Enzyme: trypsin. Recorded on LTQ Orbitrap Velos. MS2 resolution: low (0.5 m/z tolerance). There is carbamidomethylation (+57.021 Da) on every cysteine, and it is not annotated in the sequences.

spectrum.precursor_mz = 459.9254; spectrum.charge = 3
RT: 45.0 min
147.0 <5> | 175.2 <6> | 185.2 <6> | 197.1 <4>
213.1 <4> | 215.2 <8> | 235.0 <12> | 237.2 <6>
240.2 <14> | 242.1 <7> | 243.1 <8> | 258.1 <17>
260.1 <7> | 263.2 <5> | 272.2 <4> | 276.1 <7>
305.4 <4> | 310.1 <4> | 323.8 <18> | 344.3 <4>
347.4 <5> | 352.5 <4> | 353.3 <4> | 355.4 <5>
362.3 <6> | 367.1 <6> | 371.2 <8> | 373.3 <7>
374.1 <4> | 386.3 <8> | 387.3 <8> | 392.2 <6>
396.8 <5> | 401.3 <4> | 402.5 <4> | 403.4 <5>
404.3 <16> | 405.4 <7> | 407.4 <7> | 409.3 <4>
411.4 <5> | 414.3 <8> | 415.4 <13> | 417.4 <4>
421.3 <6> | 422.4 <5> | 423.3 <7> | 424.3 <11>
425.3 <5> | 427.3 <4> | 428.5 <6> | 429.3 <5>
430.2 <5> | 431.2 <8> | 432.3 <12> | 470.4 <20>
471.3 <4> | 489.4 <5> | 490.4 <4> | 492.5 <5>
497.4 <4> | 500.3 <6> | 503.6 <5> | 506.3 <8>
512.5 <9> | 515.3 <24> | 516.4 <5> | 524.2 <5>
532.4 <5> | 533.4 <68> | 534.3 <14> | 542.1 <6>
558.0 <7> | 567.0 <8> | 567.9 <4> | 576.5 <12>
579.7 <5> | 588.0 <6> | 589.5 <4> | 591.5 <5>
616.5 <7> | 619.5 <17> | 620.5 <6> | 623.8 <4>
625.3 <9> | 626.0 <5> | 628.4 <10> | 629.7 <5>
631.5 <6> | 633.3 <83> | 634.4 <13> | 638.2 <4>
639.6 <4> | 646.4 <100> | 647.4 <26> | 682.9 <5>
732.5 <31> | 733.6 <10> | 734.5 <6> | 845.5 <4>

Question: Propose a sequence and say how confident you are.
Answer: [Acetyl]-ALKDYVLEKEK
P(correct): 99%

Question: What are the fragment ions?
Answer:
323.8 y5++
355.4 b3+
386.3 y3-H2O+
387.3 y3-NH3+
404.3 y3+
470.4 b4+
471.3 b4+ isotope
512.5 y8++
515.3 y4-H2O+
516.4 y4-H2O+ isotope
533.4 y4+
534.3 y4+ isotope
576.5 y9++
628.4 y5-H2O+
633.3 b5+ or y10++
646.4 y5+
647.4 y5+ isotope
732.5 b6+
733.6 b6+ isotope
845.5 b7+

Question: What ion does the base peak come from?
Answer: The ion at m/z 646.4 is y5+, corresponding to the last 5 residues (LEKEK), charge 1+.

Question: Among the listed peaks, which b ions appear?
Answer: b3, b4, b6 and b7.

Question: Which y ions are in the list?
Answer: y3, y4, y5, y8 and y9.

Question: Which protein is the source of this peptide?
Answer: Minichromosome maintenance complex component 7 (MCM7, A0AC11C804), residues 2 to 12.